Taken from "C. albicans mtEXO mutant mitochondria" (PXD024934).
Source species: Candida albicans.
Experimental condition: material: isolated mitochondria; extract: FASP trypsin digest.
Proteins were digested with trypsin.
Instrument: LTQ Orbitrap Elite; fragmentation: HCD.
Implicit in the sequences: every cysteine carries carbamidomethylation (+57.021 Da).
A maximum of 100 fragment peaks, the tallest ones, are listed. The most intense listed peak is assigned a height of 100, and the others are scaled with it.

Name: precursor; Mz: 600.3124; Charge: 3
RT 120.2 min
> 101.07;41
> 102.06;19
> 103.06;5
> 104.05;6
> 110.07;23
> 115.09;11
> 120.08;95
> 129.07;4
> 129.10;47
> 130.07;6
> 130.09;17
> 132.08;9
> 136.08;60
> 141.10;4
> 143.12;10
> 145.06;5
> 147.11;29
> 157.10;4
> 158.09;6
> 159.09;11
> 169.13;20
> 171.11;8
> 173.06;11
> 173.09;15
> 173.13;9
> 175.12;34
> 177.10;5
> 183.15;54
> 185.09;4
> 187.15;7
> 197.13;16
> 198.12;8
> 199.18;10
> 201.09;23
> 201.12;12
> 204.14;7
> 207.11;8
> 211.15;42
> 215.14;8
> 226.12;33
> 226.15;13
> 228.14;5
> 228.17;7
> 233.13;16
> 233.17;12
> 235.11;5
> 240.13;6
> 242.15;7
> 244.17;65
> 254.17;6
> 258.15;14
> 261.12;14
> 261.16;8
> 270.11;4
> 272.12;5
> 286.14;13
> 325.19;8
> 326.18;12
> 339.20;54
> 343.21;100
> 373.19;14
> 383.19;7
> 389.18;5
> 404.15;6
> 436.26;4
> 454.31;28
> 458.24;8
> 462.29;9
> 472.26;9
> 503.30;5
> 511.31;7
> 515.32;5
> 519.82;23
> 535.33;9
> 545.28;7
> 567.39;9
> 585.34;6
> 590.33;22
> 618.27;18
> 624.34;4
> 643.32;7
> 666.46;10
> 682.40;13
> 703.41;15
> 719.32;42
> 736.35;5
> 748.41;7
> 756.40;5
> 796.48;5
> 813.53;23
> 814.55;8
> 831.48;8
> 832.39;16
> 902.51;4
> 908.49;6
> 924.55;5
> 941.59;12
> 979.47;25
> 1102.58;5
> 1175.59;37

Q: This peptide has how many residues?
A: A total of 16 residues.

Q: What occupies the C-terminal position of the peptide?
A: Arginine (R)

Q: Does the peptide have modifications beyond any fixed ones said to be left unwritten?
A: No, there is none to report.

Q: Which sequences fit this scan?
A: DGIPIQPVFITCDPAR (confident, 99%)

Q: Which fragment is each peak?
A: Imm-Q at 101.07 | Imm-F at 120.08 | a2 at 145.06 | y1-NH3 at 158.09 | b2 at 173.06 | y1 at 175.12 | a3 at 258.15 | b3 at 286.14 | QPV internal at 325.19 | y3-NH3 at 326.18 | PIQ internal at 339.20 | y3 at 343.21 | b4 at 383.19 | PIQP internal at 436.26 | y4 at 458.24 | QPVF internal at 472.26 | PIQPV internal at 535.33 | y5 at 618.27 | b6 at 624.34 | y11-H2O++ at 643.32 | PIQPVF internal at 682.40 | y6 at 719.32 | y8 at 979.47 | y10 at 1175.59

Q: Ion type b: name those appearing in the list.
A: b2, b3, b4 and b6.